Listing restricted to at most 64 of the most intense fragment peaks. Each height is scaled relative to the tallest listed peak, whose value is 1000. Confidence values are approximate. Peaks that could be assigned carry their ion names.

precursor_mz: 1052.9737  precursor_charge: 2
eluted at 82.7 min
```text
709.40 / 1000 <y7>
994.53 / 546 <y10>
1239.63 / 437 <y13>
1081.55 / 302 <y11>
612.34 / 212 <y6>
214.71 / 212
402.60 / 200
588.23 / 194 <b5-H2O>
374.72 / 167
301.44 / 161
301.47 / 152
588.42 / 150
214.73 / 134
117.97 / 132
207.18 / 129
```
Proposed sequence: EAFEEMEGTSPTSPPPSGVR (confidence 90%)
Elemental formula: C89H137N23O34S
Calculated monoisotopic mass: 2103.9419 Da
Intensity explained: 65%
Cleavages seen: 5 of 19
Order not fixed by the main ion series: E1-E7, G8-T9, P11-S13, P15-R20

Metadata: The biological source of the sample is Sus scrofa domesticus. Proteolysis was carried out with trypsin. MS2 spectra: HCD, acquired on Q Exactive HF.